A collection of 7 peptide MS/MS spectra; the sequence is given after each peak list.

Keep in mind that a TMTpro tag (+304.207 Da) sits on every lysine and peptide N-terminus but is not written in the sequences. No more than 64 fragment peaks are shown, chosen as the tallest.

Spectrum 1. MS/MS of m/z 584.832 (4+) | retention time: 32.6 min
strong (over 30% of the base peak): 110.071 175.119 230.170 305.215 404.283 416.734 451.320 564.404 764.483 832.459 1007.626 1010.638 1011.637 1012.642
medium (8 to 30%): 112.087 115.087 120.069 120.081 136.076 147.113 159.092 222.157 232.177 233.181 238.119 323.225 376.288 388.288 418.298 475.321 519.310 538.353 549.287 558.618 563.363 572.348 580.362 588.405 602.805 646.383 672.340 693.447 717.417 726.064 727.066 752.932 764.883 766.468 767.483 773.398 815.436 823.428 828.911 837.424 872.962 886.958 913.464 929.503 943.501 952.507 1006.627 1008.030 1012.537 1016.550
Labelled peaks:
mz,ion
451.320,y1 +K
564.404,y2 +L
752.932,y10(2+)
832.459,b6
416.734,b6(2+)
602.805,b9(2+) +WGE
773.398,b12(2+) +RAN
837.424,b13(2+) +Q
558.618,b13(3+)
886.958,b14(2+) +V
943.501,b15(2+) +L
929.503,y15-18(2+)
572.348,b3-17
815.436,b6-17
672.340,b10-17(2+)
764.883,b12-17(2+)
828.911,b13-17(2+)
112.087,immonium R-17
159.092,immonium W
305.215,whole tag
First choice: RGAAGDWGERANQVLK (fairly confident)
Calculated mass: 2335.3006 Da; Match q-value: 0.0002; Protein match: Nucleolar and coiled-body phosphoprotein 1 (NOLC1, Q14978); Protein positions: 648-663; Order taken from the database: R1-D6, W7-E9, R10-N12

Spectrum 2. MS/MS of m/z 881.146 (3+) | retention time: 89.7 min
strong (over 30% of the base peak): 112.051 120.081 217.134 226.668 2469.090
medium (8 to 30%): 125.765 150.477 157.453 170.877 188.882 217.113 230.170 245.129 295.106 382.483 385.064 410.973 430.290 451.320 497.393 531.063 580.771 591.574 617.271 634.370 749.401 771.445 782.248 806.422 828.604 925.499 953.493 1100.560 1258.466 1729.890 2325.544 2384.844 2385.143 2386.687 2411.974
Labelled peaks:
mz,ion
430.290,y3 +RVR
771.445,y13(2+)
634.370,b3 +TLD
749.401,b4 +D
806.422,b5 +G
953.493,b6 +F
1100.560,b7 +F
925.499,a6
120.081,immonium F
First choice: TLDDGFFPFIILDAINDRVR (fairly confident)
Calculated mass: 2640.4236 Da; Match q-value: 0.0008; Protein match: YLP motif-containing protein 1 (YLPM1, P49750); Protein positions: 1920-1939; Order taken from the database: T1-D3, P8-D17, R18-R20

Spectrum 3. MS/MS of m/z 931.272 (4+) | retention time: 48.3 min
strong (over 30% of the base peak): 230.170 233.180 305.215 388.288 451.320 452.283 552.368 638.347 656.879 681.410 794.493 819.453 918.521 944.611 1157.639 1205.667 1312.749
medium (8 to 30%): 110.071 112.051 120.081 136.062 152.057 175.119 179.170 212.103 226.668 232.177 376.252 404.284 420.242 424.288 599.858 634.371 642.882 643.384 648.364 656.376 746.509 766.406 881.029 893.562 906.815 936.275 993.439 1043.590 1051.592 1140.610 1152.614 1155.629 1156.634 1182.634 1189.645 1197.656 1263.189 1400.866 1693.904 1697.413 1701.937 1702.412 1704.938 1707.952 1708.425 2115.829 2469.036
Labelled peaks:
mz,ion
451.320,y1 +K
552.368,y2 +T
681.410,y3 +E
794.493,y4 +I
893.562,y5 +V
1400.866,y10
1051.592,y16(2+)
1205.667,y19(2+) +PPN
452.283,b1 +F
638.347,b3 +AD
766.406,b4 +Q
599.858,b5(2+) +K
1312.749,b6 +N
656.879,b6(2+)
648.364,b6-17(2+)
424.288,a1
212.103,int NP
120.081,immonium F
305.215,whole tag
First choice: FADQKNPPNQSSNERPPSLLVIETK (confident)
Calculated mass: 3721.0621 Da; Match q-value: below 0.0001; Protein match: U2 snRNP-associated SURP motif-containing protein (U2SURP, O15042); Protein positions: 164-188; Order taken from the database: A2-D3, P7-N9, Q10-R15, P16-L20

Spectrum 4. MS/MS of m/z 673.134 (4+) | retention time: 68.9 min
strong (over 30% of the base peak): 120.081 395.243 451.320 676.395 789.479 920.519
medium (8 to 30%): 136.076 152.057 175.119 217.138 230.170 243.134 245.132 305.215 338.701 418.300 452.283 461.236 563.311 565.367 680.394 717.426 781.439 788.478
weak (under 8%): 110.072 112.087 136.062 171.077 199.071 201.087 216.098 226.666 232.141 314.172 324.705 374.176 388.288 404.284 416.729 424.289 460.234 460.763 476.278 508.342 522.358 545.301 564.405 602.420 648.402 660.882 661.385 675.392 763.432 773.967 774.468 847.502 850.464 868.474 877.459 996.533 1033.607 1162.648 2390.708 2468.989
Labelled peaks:
mz,ion
451.320,y1 +K
660.882,y8(2+)
717.426,y9(2+) +L
773.967,y10(2+) +I
847.502,y11(2+) +F
452.283,b1 +F
565.367,b2 +I
680.394,b3 +D
781.439,b4 +T
868.474,b5 +S
996.533,b6 +Q
763.432,b4-18
850.464,b5-18
424.289,a1
112.087,immonium R-17
120.081,immonium F
305.215,whole tag
661.385,y8(2+) 13C
774.468,y10(2+) 13C
First choice: FIDTSQFILNRLEQTQK (confident)
Calculated mass: 2688.5096 Da; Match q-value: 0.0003; Protein match: Mitochondrial import inner membrane translocase subunit Tim8 A (TIMM8A, O60220); Protein positions: 70-86; Order taken from the database: N10-Q16

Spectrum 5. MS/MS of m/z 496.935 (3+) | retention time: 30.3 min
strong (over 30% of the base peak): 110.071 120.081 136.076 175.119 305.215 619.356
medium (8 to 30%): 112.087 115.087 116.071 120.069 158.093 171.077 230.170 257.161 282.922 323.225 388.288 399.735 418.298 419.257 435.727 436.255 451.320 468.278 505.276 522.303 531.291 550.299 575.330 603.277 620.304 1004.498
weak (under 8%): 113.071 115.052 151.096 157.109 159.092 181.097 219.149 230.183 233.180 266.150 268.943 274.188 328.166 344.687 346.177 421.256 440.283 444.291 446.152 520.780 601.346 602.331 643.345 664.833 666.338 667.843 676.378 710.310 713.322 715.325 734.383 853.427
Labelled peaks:
mz,ion
175.119,y1 +R
274.188,y2 +V
421.256,y3 +F
522.303,y4 +T
619.356,y5 +P
734.383,y6 +D
468.278,b1 +Y
435.727,b4(2+) +MRD
157.109,y1-18
158.093,y1-17
257.161,y2-17
505.276,y4-17
601.346,y5-18
602.331,y5-17
1004.498,y8-17
853.427,b4-17
440.283,a1
328.166,int PTF-18
346.177,int PTF
112.087,immonium R-17
120.081,immonium F
136.076,immonium Y
305.215,whole tag
First choice: YMRDPTFVR (confident)
Calculated mass: 1487.7880 Da; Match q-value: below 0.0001; Protein match: Probable ATP-dependent RNA helicase DDX20 (DDX20, Q9UHI6); Protein positions: 257-265; Order taken from the database: M2-R3

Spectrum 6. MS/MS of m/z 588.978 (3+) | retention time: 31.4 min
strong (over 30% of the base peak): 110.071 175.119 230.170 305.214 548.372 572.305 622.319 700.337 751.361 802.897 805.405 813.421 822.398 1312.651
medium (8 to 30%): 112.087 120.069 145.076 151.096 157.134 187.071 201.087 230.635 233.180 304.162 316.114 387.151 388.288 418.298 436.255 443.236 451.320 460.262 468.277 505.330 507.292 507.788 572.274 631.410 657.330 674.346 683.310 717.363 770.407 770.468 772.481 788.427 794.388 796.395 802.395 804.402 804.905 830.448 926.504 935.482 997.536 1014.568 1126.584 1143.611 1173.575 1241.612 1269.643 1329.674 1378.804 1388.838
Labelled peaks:
mz,ion
175.119,y1 +R
304.162,y2 +E
460.262,y3 +R
230.635,y3(2+)
717.363,y5 +QE
830.448,y6 +L
1014.568,y8 +AI
507.788,y8(2+)
1143.611,y9 +E
572.305,y9(2+)
1329.674,y11 +AD
436.255,b1 +M
507.292,b2 +A
622.319,b3 +D
751.361,b4 +E
822.398,b5 +A
935.482,b6 +I
443.236,y3-17
572.274,y4-17
700.337,y5-17
813.421,y6-17
926.504,y7-17
997.536,y8-17
1126.584,y9-17
1241.612,y10-17
1312.651,y11-17
187.071,int AD
201.087,int EA
316.114,int ADE
387.151,int ADEA
112.087,immonium R-17
305.214,whole tag
First choice: MADEAILQERER (confident)
Calculated mass: 1763.9161 Da; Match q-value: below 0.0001; Protein match: Nuclear receptor coactivator 5 (NCOA5, Q9HCD5); Protein positions: 316-327; Order taken from the database: Q8-E9

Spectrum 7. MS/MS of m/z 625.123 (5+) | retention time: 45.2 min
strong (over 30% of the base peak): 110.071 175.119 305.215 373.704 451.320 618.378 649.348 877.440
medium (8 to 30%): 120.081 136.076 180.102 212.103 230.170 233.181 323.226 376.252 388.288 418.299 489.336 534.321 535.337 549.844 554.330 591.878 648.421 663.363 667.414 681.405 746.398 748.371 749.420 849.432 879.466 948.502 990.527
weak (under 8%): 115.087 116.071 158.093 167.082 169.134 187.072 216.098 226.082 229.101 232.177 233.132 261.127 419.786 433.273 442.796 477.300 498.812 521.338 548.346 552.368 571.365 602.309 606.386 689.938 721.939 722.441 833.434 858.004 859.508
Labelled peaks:
mz,ion
175.119,y1 +R
376.252,b1 +A
477.300,b2 +T
534.321,b3 +G
663.363,b4 +E
849.432,b6 +AD
948.502,b7 +V
158.093,y1-17
110.071,immonium H
120.081,immonium F
305.215,whole tag
First choice: ATGEADVHFETHEDAVAAMLKDR (fairly confident)
Calculated mass: 3120.5795 Da; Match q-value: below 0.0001; Protein match: G-rich sequence factor 1 (GRSF1, Q12849); Protein positions: 439-461; Order taken from the database: A5-D6, H8-D22

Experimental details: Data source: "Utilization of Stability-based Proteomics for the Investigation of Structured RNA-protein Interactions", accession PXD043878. Sample: Homo sapiens. Conditions of this sample: strain: LNCaP; material: nuclear lysate. Digestion of the proteins employed trypsin. Acquisition details: instrument Orbitrap Exploris 480, fragmentation HCD.